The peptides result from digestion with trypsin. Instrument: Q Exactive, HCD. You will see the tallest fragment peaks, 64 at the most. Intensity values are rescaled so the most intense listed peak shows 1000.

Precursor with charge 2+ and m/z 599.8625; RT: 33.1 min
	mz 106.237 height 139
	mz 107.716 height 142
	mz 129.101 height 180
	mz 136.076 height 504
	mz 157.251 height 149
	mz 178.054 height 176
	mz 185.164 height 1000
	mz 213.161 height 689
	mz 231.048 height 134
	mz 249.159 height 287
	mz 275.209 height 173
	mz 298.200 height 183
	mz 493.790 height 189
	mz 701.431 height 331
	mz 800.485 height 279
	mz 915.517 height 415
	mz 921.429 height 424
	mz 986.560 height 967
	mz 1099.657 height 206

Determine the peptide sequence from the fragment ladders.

Converting the precursor at m/z 599.8625 (2+) to neutral mass gives 1197.710 Da.

Reading from the C-terminal end, the y series starts at water plus a proton (19.018):
y2 275.209: +256.191 = tentatively K + K
y? 701.431: +426.222 = a gap, not read here
y? 800.485: +99.054 = V
y? 915.517: +115.032 = D
y? 986.560: +71.043 = A
y? 1099.657: +113.097 = L/I
Remaining mass between the last y ion and MH+: 99.06 = V

Sequence with mass gaps: VLADV[426.222][256.191]. Mass does not tell L from I, so L stands for either.

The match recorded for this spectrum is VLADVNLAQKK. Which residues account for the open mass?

426.222: NLAQ, 426.223 by calculation
256.191: KK, 256.190 by calculation
Whole peptide: calculated 1197.708 Da, measured 1197.710.

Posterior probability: 99%
Labelled peaks: y1-H2O at 129.101, a2 at 185.164, b2 at 213.161, y2 at 275.209, y9(2+) at 493.790, y6 at 701.431, y7 at 800.485, y8 at 915.517, y9 at 986.560, y10 at 1099.657